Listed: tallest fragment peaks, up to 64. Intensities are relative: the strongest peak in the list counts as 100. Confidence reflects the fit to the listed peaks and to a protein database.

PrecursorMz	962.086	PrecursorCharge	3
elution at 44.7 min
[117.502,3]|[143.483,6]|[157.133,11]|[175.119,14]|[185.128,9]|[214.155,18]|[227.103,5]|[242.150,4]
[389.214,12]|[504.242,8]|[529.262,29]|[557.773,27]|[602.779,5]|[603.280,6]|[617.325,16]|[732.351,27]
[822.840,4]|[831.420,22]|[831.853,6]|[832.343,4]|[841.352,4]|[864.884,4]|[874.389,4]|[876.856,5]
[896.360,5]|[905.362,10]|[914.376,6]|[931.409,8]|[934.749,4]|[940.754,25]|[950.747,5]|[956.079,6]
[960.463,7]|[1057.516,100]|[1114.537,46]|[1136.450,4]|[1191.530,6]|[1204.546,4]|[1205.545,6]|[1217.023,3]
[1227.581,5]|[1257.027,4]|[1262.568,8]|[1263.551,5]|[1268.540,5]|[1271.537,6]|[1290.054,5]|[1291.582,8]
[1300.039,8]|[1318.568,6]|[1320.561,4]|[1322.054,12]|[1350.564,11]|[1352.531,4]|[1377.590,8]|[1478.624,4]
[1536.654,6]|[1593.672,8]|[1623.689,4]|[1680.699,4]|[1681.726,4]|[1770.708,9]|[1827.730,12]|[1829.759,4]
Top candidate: [Carbamidomethyl]-ALTSDDDRPYADTDSM[Oxidation]PEVDLDVDR (less likely, 15%); or ALTSDDD[Carbamidomethyl]RPYADTDSM[Oxidation]PEVDLDVDR (less likely, 15%); or ALTSD[Carbamidomethyl]DDRPYADTDSM[Oxidation]PEVDLDVDR (less likely, 15%); or ALTSDD[Carbamidomethyl]DRPYADTDSM[Oxidation]PEVDLDVDR (less likely, 15%)
Localization is not certain.
Precursor neutral mass: 2883.236 Da
Peak labels (best match):
[117.502,3] (unassigned)|[143.483,6] (unassigned)|[157.133,11] (unassigned)|[175.119,14] (y1+)|[185.128,9] (unassigned)|[214.155,18] (a2+)|[227.103,5] (internal PE)|[242.150,4] (b2+)
[389.214,12] (y3+)|[504.242,8] (y4+)|[529.262,29] (y9++)|[557.773,27] (unassigned)|[602.779,5] (y10++)|[603.280,6] (y10++ M+1)|[617.325,16] (y5+)|[732.351,27] (y6+)
[822.840,4] (unassigned)|[831.420,22] (y7+)|[831.853,6] (b15-H2O++)|[832.343,4] (b15-NH3++)|[841.352,4] (unassigned)|[864.884,4] (unassigned)|[874.389,4] (unassigned)|[876.856,5] (unassigned)
[896.360,5] (unassigned)|[905.362,10] (b16-H2O++)|[914.376,6] (b16++)|[931.409,8] (b8+)|[934.749,4] (unassigned)|[940.754,25] (p-CH4SO+++)|[950.747,5] (unassigned)|[956.079,6] (p-H2O+++)
[960.463,7] (y8+)|[1057.516,100] (y9+)|[1114.537,46] (unassigned)|[1136.450,4] (unassigned)|[1191.530,6] (b10+)|[1204.546,4] (y10+)|[1205.545,6] (y10+ M+1)|[1217.023,3] (unassigned)
[1227.581,5] (y11-CH4SO+)|[1257.027,4] (unassigned)|[1262.568,8] (b11+)|[1263.551,5] (unassigned)|[1268.540,5] (unassigned)|[1271.537,6] (y22++)|[1290.054,5] (y23-CH4SO++)|[1291.582,8] (y11+)
[1300.039,8] (unassigned)|[1318.568,6] (unassigned)|[1320.561,4] (unassigned)|[1322.054,12] (y23++)|[1350.564,11] (unassigned)|[1352.531,4] (unassigned)|[1377.590,8] (b12+)|[1478.624,4] (unassigned)
[1536.654,6] (unassigned)|[1593.672,8] (b14+)|[1623.689,4] (unassigned)|[1680.699,4] (b15+)|[1681.726,4] (unassigned)|[1770.708,9] (unassigned)|[1827.730,12] (b16+)|[1829.759,4] (unassigned)

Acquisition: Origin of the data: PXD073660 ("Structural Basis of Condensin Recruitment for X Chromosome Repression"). The specimen is from Caenorhabditis elegans. Experimental condition: treatment: BS3 cross-linking; dose: 0.5 mM BS3; extract: in-gel trypsin digest of cross-linked bands. The protease used was trypsin. These spectra were measured on Orbitrap Ascend.